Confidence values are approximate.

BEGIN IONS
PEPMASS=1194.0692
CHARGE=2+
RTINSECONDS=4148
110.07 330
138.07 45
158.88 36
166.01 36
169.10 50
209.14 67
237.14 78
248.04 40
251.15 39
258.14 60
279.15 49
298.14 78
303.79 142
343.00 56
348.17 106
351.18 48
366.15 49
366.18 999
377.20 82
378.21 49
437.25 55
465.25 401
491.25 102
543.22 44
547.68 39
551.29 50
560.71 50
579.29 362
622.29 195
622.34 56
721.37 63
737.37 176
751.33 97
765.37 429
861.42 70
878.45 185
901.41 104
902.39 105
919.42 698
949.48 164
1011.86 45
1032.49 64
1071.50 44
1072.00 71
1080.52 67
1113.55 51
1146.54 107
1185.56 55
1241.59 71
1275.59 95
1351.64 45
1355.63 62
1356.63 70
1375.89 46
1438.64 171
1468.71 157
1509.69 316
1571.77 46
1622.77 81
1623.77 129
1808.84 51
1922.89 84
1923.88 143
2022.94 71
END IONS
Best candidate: DIHVNWIAYENLPAEMNTEK - 99%
Modifications: none
Formula: C106H159N27O34S
Intensity explained: 87%
Bonds covered: 14 of 19
Source protein: Uncharacterized protein LOC116295464 (LOC116295464, A0A6P8HUT7)
Residues: 553-572
Explained peaks: b_3+ (366.18) | y_8+ (919.42) | b_6+ (765.37) | b_4+ (465.25) | b_5+ (579.29) | immonium H (110.07) | y_13+ (1509.69) | y_5+ (622.29) | b_7+ (878.45) | a_6+ (737.37) | y_12+ (1438.64) | b_8+ (949.48) | b_12+ (1468.71) | y_16+ isotope (1923.88) | y_14+ isotope (1623.77) | y_10+ (1146.54) | b_3-H2O+ (348.17) | y_8-NH3+ (902.39) | y_8-H2O+ (901.41) | y_4+ (491.25) | y_6+ (751.33) | y_11+ (1275.59) | y_16+ (1922.89) | y_3+ (377.20) | y_14+ (1622.77) | internal HV (237.14) | internal PAE (298.14) | b_10+ (1241.59) | y_18-NH3++ isotope (1072.00) | b_7-NH3+ (861.42) | b_11+ isotope (1356.63) | internal HV-CO (209.14) | y_9+ (1032.49) | b_11+ (1355.63) | y_2-H2O+ (258.14) | a_4+ (437.25) | parent-NH3++ (1185.56) | y_15+ (1808.84) | internal PA (169.10) | a_5+ (551.29) | internal HVN (351.18) | internal PAEMN (543.22) | y_18-NH3++ (1071.50) | internal IH (251.15)

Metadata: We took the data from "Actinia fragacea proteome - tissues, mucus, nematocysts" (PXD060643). Organism: Actinia fragacea. The sample: extract: SDT buffer protein extract, trypsin digest. The digest was prepared with trypsin. Mass spectrometer Q Exactive HF, fragmentation HCD.